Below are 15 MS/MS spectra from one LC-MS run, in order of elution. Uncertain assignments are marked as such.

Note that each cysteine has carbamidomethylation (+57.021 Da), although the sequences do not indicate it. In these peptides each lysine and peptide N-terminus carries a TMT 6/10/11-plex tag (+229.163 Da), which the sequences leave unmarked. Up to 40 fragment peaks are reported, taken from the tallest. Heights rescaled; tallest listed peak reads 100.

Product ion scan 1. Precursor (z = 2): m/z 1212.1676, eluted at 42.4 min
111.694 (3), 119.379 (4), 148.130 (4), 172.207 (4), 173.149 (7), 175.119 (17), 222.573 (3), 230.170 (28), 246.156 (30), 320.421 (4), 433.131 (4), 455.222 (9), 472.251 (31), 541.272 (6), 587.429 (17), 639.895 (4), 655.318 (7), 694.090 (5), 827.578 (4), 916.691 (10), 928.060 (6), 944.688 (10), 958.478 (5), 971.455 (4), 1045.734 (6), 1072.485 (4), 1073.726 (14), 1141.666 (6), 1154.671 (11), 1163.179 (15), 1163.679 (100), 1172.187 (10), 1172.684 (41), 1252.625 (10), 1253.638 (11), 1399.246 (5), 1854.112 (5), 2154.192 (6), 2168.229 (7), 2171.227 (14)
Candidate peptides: {"KKEPAITSQNS(ph)PEAR": "99%"}
Annotation: 175.119 -> y(1), 230.170 -> intact tag, 246.156 -> y(2), 455.222 -> y(4)-NH3, 472.251 -> y(4), 541.272 -> y(5)-H3PO4, 587.429 -> b(1), 655.318 -> y(6)-H3PO4, 916.691 -> a(2), 944.688 -> b(2), 971.455 -> y(9)-H3PO4, 1045.734 -> a(3), 1073.726 -> b(3), 1163.179 -> p-H3PO4++, 1252.625 -> y(12)-H3PO4, 1253.638 -> y(12)-H3PO4 isotope, 1854.112 -> b(11)-H3PO4

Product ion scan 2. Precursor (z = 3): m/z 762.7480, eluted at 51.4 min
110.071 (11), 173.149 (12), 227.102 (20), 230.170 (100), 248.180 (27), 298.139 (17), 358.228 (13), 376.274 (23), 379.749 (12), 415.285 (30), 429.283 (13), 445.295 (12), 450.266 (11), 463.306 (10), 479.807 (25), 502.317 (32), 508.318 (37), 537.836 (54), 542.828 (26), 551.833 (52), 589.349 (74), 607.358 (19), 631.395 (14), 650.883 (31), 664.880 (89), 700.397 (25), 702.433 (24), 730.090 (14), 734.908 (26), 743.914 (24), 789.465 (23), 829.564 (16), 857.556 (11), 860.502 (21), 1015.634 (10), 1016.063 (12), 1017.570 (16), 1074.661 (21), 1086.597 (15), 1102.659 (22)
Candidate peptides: {"GKGGVTGSPEASISGS(ph)K": "70%", "GKGGVTGSPEASIS(ph)GSK": "25%"}
The doubt is over which residue is modified.
Annotation for the leading candidate: 227.102 -> int(PE), 230.170 -> intact tag, 298.139 -> int(PEA), 376.274 -> y(1), 379.749 -> b(4)++, 415.285 -> int(KG), 429.283 -> b(5)++, 445.295 -> y(2)-H3PO4, 479.807 -> b(6)++, 502.317 -> y(3)-H3PO4, 508.318 -> b(7)++, 542.828 -> b(8)-H2O++, 551.833 -> b(8)++, 589.349 -> y(4)-H3PO4, 664.880 -> b(10)++, 700.397 -> b(11)++, 702.433 -> y(5)-H3PO4, 730.090 -> p-H3PO4+++, 734.908 -> b(12)-H2O++, 743.914 -> b(12)++, 789.465 -> y(6)-H3PO4, 829.564 -> a(5), 857.556 -> b(5), 860.502 -> y(7)-H3PO4, 1015.634 -> b(7), 1074.661 -> a(8), 1086.597 -> y(9)-H3PO4, 1102.659 -> b(8)

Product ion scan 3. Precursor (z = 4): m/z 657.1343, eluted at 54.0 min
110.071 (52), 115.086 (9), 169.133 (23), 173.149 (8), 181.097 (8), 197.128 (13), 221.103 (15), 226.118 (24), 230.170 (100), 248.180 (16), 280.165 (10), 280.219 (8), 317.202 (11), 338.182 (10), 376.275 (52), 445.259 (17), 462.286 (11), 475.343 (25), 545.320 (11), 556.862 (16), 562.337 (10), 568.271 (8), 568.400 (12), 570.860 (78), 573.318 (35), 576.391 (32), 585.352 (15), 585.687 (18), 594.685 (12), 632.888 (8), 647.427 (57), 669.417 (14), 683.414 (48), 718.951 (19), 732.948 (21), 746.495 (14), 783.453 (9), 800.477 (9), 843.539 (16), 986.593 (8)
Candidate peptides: {"SQQPLKPQVHT(ph)PVATVK": "99%"}
Annotation: 110.071 -> immonium H, 169.133 -> int(PV-CO), 197.128 -> int(PV), 226.118 -> int(QP), 230.170 -> intact tag, 317.202 -> b(1), 376.275 -> y(1), 445.259 -> b(2), 475.343 -> y(2), 545.320 -> a(3), 568.400 -> int(PLK), 570.860 -> b(6)++, 573.318 -> b(3), 576.391 -> y(3), 647.427 -> y(4), 683.414 -> b(8)++, 732.948 -> b(9)++, 746.495 -> y(5), 783.453 -> b(5)

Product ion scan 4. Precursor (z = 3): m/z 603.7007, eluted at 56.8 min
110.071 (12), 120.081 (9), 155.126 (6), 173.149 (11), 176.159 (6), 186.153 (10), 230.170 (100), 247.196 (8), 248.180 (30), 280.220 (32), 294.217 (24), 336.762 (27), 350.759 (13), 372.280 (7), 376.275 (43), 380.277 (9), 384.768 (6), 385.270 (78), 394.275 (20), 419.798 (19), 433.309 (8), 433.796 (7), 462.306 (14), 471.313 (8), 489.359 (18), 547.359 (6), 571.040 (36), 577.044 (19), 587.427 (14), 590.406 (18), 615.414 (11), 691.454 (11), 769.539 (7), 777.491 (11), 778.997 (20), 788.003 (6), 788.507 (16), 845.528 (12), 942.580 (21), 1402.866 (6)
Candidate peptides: {"KLS(ph)PGPTTLK": "99%"}
Annotation: 230.170 -> intact tag, 294.217 -> b(1)++, 350.759 -> b(2)++, 376.275 -> y(1), 385.270 -> b(3)-H3PO4++, 433.796 -> b(4)-H3PO4++, 462.306 -> b(5)-H3PO4++, 489.359 -> y(2), 571.040 -> p-H3PO4+++, 587.427 -> b(1), 590.406 -> y(3), 691.454 -> y(4), 769.539 -> b(3)-H3PO4, 788.507 -> y(5), 845.528 -> y(6), 942.580 -> y(7)

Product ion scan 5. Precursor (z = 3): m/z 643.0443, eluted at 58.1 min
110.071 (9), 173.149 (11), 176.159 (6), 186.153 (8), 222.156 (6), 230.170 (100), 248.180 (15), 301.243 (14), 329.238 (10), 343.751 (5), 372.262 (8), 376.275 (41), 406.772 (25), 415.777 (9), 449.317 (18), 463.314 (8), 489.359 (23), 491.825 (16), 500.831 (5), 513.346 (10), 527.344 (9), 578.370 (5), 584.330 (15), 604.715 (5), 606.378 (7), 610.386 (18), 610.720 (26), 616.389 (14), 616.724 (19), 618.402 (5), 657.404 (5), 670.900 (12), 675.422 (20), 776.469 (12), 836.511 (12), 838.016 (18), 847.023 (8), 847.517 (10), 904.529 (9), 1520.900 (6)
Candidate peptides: {"VKGS(ph)LGATGEIK": "99%"}
Annotation: 230.170 -> intact tag, 301.243 -> a(1), 329.238 -> b(1), 343.751 -> b(2)++, 372.262 -> b(3)++, 376.275 -> y(1), 406.772 -> b(4)-H3PO4++, 463.314 -> b(5)-H3PO4++, 489.359 -> y(2), 491.825 -> b(6)-H3PO4++, 527.344 -> b(7)-H3PO4++, 606.378 -> b(9)-H3PO4++, 610.386 -> p-H3PO4+++, 610.720 -> p-H3PO4+++ isotope, 618.402 -> y(3), 670.900 -> b(10)-H3PO4++, 675.422 -> y(4), 776.469 -> y(5), 904.529 -> y(7)

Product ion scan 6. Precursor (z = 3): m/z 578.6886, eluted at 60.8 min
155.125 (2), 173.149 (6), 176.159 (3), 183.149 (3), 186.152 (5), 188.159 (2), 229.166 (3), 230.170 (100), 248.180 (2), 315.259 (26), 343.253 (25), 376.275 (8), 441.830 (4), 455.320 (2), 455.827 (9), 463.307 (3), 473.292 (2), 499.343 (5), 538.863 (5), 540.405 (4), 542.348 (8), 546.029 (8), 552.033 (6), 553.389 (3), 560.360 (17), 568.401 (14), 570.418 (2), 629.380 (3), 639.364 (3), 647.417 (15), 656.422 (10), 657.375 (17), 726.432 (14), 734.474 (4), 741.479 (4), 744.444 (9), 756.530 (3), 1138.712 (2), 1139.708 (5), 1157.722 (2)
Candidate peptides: {"IPLKPS(ph)PSK": "99%"}
Annotation: 230.170 -> intact tag, 315.259 -> a(1), 343.253 -> b(1), 376.275 -> y(1), 455.827 -> b(4)++, 463.307 -> y(2), 538.863 -> b(6)-H3PO4++, 542.348 -> y(3)-H2O, 546.029 -> p-H3PO4+++, 553.389 -> b(3), 560.360 -> y(3), 568.401 -> int(PLK), 629.380 -> y(4)-H3PO4, 639.364 -> y(7)-NH3++, 647.417 -> y(8)-H3PO4++, 726.432 -> y(5)-H3PO4

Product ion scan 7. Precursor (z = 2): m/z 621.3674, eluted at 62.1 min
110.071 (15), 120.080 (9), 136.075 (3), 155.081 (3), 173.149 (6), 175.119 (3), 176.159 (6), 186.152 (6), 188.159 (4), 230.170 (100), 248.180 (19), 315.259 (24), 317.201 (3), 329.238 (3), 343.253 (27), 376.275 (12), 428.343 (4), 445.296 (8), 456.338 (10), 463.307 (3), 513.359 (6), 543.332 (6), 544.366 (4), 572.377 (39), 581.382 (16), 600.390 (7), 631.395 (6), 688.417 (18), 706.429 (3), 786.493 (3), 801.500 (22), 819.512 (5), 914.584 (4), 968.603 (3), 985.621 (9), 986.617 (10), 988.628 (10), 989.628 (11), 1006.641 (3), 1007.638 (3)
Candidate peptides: {"IIGSVS(ph)K": "98%"}
Annotation: 230.170 -> intact tag, 315.259 -> a(1), 343.253 -> b(1), 376.275 -> y(1), 428.343 -> a(2), 445.296 -> y(2)-H3PO4, 456.338 -> b(2), 513.359 -> b(3), 544.366 -> y(3)-H3PO4, 572.377 -> p-H3PO4++, 600.390 -> b(4), 631.395 -> y(4)-H3PO4, 688.417 -> y(5)-H3PO4, 801.500 -> y(6)-H3PO4

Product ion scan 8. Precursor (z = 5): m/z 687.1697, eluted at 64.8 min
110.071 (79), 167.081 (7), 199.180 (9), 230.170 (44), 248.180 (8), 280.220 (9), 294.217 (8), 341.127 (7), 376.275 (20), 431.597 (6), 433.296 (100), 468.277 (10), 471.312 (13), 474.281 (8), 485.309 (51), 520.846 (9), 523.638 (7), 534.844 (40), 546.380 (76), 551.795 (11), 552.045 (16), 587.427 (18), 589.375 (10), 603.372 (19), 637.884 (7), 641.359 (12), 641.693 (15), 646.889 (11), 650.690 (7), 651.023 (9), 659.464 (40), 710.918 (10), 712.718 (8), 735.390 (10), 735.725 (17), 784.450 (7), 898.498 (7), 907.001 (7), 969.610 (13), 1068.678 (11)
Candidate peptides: {"KPVGEVHSQFSTGHANS(ph)PCTIIIGK": "65%", "KPVGEVHSQFSTGHANSPCT(ph)IIIGK": "25%"}
The doubt is over which residue is modified.
Annotation for the leading candidate: 110.071 -> immonium H, 230.170 -> intact tag, 294.217 -> b(1)++, 376.275 -> y(1), 431.597 -> b(8)+++, 433.296 -> y(2), 474.281 -> b(9)+++, 485.309 -> b(5)++, 534.844 -> b(6)++, 546.380 -> y(3), 587.427 -> b(1), 603.372 -> b(7)++, 637.884 -> b(8)-H2O++, 646.889 -> b(8)++, 650.690 -> b(14)+++, 651.023 -> b(14)+++ isotope, 659.464 -> y(4), 710.918 -> b(9)++, 784.450 -> b(10)++, 907.001 -> b(13)++, 969.610 -> b(5), 1068.678 -> b(6)

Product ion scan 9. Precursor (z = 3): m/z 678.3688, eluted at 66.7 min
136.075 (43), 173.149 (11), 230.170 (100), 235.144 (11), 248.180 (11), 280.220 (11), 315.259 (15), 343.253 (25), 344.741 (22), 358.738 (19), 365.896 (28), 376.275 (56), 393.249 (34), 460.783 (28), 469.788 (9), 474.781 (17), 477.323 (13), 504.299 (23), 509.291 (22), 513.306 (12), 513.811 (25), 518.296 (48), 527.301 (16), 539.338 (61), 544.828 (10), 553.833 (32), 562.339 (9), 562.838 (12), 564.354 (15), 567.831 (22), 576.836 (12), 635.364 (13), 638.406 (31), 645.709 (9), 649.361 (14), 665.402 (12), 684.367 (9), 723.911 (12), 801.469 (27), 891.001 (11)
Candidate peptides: {"KES(ph)YSVYVYK": "95%"}
Annotation: 136.075 -> immonium Y, 230.170 -> intact tag, 358.738 -> b(2)++, 376.275 -> y(1), 393.249 -> b(3)-H3PO4++, 474.781 -> b(4)-H3PO4++, 518.296 -> b(5)-H3PO4++, 539.338 -> y(2), 567.831 -> b(6)-H3PO4++, 638.406 -> y(3), 645.709 -> p-H3PO4+++, 649.361 -> b(7)-H3PO4++, 801.469 -> y(4)

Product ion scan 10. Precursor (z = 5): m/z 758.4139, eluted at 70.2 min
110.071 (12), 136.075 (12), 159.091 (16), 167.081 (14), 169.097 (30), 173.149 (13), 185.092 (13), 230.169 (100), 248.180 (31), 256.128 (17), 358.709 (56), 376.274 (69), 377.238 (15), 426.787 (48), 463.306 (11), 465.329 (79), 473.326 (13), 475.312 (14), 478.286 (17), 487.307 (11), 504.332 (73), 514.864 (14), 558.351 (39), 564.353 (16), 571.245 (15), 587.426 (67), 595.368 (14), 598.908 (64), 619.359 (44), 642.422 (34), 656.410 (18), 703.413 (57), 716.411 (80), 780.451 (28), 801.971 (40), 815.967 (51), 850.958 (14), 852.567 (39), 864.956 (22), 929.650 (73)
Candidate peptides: {"KPPAPPS(ph)PVQSQS(ph)PSTNWSPAVPVKK": "40%", "KPPAPPS(ph)PVQSQSPS(ph)TNWSPAVPVKK": "15%", "KPPAPPS(ph)PVQS(ph)QSPSTNWSPAVPVKK": "15%", "KPPAPPS(ph)PVQSQSPST(ph)NWSPAVPVKK": "10%"}
The doubt is over which residue is modified.
Annotation for the leading candidate: 159.091 -> immonium W, 167.081 -> int(PS-H2O), 169.097 -> int(PA), 185.092 -> int(PS), 230.169 -> intact tag, 256.128 -> int(SPA), 376.274 -> y(1), 426.787 -> b(4)++, 465.329 -> y(4)++, 475.312 -> b(5)++, 514.864 -> y(5)++, 558.351 -> b(7)-H3PO4++, 587.426 -> b(1), 598.908 -> y(7)++, 642.422 -> y(8)++, 656.410 -> b(9)-H3PO4++, 852.567 -> b(4), 929.650 -> y(4)

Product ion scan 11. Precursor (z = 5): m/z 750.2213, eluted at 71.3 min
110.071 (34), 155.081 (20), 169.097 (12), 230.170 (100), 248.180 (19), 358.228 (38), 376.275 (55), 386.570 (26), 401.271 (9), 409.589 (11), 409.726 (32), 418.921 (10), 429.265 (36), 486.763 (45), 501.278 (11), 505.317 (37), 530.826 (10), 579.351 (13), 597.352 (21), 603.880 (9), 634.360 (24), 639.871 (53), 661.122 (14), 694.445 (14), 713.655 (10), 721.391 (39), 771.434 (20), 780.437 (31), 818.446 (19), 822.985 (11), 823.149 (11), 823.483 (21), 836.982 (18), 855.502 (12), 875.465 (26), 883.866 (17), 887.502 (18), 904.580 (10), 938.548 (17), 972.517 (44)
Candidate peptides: {"QAPAPTVIRDPPSITPAVKS(ph)PLPGPSEEK": "95%"}
Annotation: 155.081 -> int(PG), 169.097 -> int(AP), 230.170 -> intact tag, 358.228 -> b(1), 376.275 -> y(1), 401.271 -> a(2), 409.726 -> y(5)++, 429.265 -> b(2), 486.763 -> y(7)++, 505.317 -> y(2), 579.351 -> int(PAPTVI), 597.352 -> b(4), 634.360 -> y(3), 639.871 -> b(10)++, 721.391 -> y(4), 771.434 -> b(13)-H2O++, 780.437 -> b(13)++, 818.446 -> y(5), 836.982 -> b(14)++, 875.465 -> y(6), 887.502 -> b(15)++, 938.548 -> y(14)-H3PO4++, 972.517 -> y(7)

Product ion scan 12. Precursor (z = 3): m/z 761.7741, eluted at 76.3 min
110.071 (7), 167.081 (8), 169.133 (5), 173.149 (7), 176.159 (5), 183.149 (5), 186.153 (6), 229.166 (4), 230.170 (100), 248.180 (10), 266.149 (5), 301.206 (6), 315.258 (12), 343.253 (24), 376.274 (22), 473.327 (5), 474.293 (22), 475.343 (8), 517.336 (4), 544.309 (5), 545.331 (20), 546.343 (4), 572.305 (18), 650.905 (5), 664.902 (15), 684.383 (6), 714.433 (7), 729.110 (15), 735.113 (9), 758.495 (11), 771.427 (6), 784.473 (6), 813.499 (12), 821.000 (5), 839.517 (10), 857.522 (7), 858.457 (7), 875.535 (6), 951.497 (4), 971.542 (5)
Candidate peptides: {"LMAPESIKPLTTS(ph)K": "60%", "LMAPESIKPLTT(ph)SK": "30%", "LMAPESIKPLT(ph)TSK": "10%"}
The doubt is over which residue is modified.
Annotation for the leading candidate: 230.170 -> intact tag, 315.258 -> a(1), 343.253 -> b(1), 376.274 -> y(1), 474.293 -> b(2), 517.336 -> a(3), 545.331 -> b(3), 546.343 -> y(3)-H3PO4, 664.902 -> b(8)++, 729.110 -> p-H3PO4+++, 771.427 -> b(5), 784.473 -> int(PESIK), 821.000 -> y(11)-H3PO4++, 857.522 -> y(6)-H3PO4, 858.457 -> b(6), 971.542 -> b(7)

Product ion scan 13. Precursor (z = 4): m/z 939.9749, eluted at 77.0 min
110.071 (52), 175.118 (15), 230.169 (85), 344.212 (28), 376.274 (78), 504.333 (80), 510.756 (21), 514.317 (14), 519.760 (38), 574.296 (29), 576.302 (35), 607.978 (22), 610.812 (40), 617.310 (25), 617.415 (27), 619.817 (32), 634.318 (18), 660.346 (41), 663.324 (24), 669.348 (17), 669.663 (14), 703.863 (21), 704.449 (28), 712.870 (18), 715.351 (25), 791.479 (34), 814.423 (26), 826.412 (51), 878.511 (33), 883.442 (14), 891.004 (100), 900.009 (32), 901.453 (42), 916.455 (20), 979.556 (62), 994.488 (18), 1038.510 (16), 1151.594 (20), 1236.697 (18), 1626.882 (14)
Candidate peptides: {"NQENVSHLSVSSAS(ph)PTSSVASAAGSITSSSLQK": "50%", "NQENVSHLS(ph)VSSASPTSSVASAAGSITSSSLQK": "20%", "NQENVSHLSVS(ph)SASPTSSVASAAGSITSSSLQK": "10%", "NQENVSHLSVSS(ph)ASPTSSVASAAGSITSSSLQK": "10%"}
The doubt is over which residue is modified.
Annotation for the leading candidate: 110.071 -> immonium H, 230.169 -> intact tag, 344.212 -> b(1), 376.274 -> y(1), 504.333 -> y(2), 510.756 -> b(7)-H2O++, 519.760 -> b(7)++, 576.302 -> b(8)++, 610.812 -> b(9)-H2O++, 617.415 -> y(3), 619.817 -> b(9)++, 660.346 -> b(10)-H2O++, 669.348 -> b(10)++, 703.863 -> b(11)-H2O++, 704.449 -> y(4), 712.870 -> b(11)++, 715.351 -> b(4), 791.479 -> y(5), 814.423 -> b(5), 826.412 -> b(14)-H3PO4++, 878.511 -> y(6), 883.442 -> b(6)-H2O, 901.453 -> b(6), 979.556 -> y(7), 1038.510 -> b(7), 1151.594 -> b(8), 1236.697 -> y(10)

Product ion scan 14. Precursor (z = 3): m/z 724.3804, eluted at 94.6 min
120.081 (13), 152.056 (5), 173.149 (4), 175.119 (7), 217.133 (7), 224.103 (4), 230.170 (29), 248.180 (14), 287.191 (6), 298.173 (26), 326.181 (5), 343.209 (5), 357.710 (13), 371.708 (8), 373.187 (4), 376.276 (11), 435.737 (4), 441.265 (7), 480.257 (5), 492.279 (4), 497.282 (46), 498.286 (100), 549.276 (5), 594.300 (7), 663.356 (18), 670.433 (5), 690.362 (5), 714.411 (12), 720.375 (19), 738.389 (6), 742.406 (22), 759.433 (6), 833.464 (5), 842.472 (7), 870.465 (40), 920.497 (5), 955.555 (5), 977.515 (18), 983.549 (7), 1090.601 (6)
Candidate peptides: {"GPGGPFQLLGSLGPS(ph)PGPAR": "98%"}
Annotation: 120.081 -> immonium F, 175.119 -> y(1), 230.170 -> intact tag, 287.191 -> b(1), 326.181 -> y(3)-NH3, 343.209 -> y(3), 373.187 -> int(PFQ), 441.265 -> b(3), 480.257 -> y(5)-NH3, 497.282 -> y(5), 498.286 -> b(4), 663.356 -> y(7)-H3PO4, 714.411 -> a(6), 720.375 -> y(8)-H3PO4, 742.406 -> b(6), 833.464 -> y(9)-H3PO4, 842.472 -> a(7), 870.465 -> b(7), 920.497 -> y(10)-H3PO4, 955.555 -> a(8), 977.515 -> y(11)-H3PO4, 983.549 -> b(8), 1090.601 -> y(12)-H3PO4

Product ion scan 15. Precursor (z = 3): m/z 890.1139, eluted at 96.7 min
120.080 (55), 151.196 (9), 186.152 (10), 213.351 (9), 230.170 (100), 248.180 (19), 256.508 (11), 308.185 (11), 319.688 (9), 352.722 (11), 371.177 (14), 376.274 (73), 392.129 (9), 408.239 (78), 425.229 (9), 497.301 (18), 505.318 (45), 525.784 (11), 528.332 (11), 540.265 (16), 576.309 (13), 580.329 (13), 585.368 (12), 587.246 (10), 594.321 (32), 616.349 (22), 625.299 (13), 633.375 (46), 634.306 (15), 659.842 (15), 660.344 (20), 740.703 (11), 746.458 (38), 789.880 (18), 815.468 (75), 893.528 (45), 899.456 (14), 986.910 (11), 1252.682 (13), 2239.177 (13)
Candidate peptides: {"RQAFT(ph)PSSTMMEVFLQEK": "99%"}
Annotation: 120.080 -> immonium F, 230.170 -> intact tag, 308.185 -> y(3)-H2O++, 376.274 -> y(1), 392.129 -> int(MME), 408.239 -> b(5)-H3PO4++, 497.301 -> b(2)-NH3, 505.318 -> y(2), 540.265 -> b(7)-H2O++, 585.368 -> b(3), 594.321 -> b(9)-H3PO4++, 616.349 -> y(3)-NH3, 633.375 -> y(3), 634.306 -> b(9)-H2O++, 659.842 -> b(10)-H3PO4++, 660.344 -> b(10)-H3PO4++ isotope, 746.458 -> y(4), 789.880 -> b(12)-H3PO4++, 815.468 -> b(5)-H3PO4, 893.528 -> y(5), 1252.682 -> y(8)

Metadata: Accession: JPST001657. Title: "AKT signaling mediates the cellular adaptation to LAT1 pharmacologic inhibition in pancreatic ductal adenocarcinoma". Organism of origin: Homo sapiens. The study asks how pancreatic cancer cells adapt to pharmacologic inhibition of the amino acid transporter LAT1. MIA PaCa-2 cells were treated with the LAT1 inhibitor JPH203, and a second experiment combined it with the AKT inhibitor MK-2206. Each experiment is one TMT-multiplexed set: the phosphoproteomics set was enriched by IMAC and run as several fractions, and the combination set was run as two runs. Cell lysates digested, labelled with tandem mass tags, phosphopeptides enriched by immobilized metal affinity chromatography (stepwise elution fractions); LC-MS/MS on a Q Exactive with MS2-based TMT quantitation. Protease for the digest: trypsin. Mass spectrometer used: Q Exactive.